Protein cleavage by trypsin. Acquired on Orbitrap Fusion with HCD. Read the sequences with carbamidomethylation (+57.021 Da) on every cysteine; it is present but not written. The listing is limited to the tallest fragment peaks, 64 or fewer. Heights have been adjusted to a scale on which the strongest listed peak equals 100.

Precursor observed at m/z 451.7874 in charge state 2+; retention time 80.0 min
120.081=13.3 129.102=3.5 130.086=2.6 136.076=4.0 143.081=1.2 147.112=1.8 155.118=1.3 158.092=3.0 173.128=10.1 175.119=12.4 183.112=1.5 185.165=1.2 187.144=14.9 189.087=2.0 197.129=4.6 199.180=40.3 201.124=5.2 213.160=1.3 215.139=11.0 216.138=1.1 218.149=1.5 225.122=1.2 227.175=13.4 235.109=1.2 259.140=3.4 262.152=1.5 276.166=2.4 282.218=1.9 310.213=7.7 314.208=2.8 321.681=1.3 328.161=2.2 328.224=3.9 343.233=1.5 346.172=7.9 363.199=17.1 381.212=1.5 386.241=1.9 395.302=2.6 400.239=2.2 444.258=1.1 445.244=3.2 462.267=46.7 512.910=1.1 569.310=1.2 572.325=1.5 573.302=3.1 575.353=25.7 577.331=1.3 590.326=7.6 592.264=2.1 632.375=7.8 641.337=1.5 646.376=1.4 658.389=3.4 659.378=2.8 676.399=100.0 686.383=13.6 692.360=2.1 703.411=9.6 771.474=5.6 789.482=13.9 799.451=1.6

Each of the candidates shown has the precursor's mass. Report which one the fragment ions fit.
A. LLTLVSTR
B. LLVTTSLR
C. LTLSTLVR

A fits best. The counts of b and y ions that match are 9 for A, 5 for B and 5 for C.

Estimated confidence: firm
Interpreted peaks: y6 (676.399), y4 (462.267), a2 (199.180), y5 (575.353), y3 (363.199), int LT-CO (187.144), y7 (789.482), b2 (227.175), y1 (175.119), int LT (215.139), y3-NH3 (346.172), b3-H2O (310.213), y7-H2O (771.474), int LT-H2O (197.129), b3 (328.224), y2-NH3 (259.140), y6-H2O (658.389), y4-NH3 (445.244), y1-NH3 (158.092), y6-NH3 (659.378), int TLV (314.208), y2 (276.166), int ST (189.087), y7-H2O++ (386.241), int LV (213.160), int LV-CO (185.165), y4-H2O (444.258)